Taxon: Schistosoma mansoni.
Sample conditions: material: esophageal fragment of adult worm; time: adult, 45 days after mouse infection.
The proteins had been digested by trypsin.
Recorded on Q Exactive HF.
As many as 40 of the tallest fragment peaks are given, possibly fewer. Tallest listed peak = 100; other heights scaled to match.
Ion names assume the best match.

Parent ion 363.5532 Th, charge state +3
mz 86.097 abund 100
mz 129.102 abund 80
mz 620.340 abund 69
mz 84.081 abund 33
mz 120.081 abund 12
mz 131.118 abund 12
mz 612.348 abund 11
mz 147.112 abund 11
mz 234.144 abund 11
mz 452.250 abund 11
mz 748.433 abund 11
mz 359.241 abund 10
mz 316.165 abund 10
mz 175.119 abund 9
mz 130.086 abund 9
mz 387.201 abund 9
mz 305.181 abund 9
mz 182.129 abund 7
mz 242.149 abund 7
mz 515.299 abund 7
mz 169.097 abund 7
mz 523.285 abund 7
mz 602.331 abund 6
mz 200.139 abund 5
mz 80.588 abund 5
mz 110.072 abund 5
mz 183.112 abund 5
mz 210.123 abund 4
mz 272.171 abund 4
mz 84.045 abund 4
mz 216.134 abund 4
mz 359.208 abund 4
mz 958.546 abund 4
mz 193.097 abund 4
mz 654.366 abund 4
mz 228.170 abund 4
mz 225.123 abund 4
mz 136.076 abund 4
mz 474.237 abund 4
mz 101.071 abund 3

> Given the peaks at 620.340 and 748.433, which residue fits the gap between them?
The separation is 128.093, consistent with lysine (K) at residue mass 128.095.

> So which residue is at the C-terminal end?
Lysine, K.

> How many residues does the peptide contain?
10 amino acid residues.

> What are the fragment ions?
{"y1": 147.112, "y2": 234.144, "y3": 305.181, "y4": 452.250, "y5": 523.285, "y6": 620.340, "y7": 748.433, "b2": 242.149, "y1-H2O": 129.102, "y1-NH3": 130.086, "y2-H2O": 216.134, "y6-H2O": 602.331, "b2-NH3": 225.123, "internal-PA": 169.097, "internal-VK": 228.170, "internal-PAF": 316.165, "internal-PAFA": 387.201, "internal-PAFAS": 474.237, "Q-NH3 immonium": 84.045, "K-NH3 immonium": 84.081, "L/I immonium": 86.097, "Q immonium": 101.071, "F immonium": 120.081}

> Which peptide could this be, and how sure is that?
LQVKPAFASK
Posterior probability: 99%
Next best: -

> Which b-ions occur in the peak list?
b2.

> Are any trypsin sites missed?
No missed sites.

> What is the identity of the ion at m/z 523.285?
The ion observed at m/z 523.285 is y5. It represents the last 5 residues (AFASK), charge 1+.